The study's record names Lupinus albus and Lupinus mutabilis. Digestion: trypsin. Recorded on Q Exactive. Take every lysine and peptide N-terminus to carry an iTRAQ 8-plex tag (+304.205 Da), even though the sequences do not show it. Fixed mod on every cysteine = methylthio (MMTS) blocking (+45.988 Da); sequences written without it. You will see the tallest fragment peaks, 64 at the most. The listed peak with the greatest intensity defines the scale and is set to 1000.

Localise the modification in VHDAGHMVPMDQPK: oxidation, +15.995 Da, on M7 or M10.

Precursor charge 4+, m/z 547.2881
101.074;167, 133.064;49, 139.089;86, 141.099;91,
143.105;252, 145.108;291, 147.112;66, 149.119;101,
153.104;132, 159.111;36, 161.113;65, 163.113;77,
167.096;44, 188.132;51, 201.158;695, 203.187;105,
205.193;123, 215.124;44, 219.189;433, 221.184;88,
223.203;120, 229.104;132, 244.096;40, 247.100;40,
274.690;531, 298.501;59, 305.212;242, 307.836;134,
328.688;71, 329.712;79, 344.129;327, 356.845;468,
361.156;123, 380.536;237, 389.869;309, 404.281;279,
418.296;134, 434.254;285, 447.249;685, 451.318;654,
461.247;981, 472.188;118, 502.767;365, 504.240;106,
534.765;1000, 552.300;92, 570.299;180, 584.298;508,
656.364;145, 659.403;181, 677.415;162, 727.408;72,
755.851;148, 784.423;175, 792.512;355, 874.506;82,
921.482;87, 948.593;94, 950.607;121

With the modification on M7 there is a fit to b7+++ at 356.845, b7++ at 534.765 and b8++ at 584.298; with it on M10 there is not. The modification is located at M7, i.e. VHDAGHM(ox)VPMDQPK.

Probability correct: 0.99
Fragment assignments:
534.765 b7++
461.247 b6++
451.318 y1
274.690 y2++
584.298 b8++
356.845 b7+++
344.129 int PMD
389.869 b8+++
404.281 b1
305.212 intact tag
659.403 y3-NH3
784.423 b5
755.851 b11++
656.364 b3
307.836 b6+++
472.188 int PMDQ
504.240 b11+++
921.482 b6
727.408 b4
328.688 b3++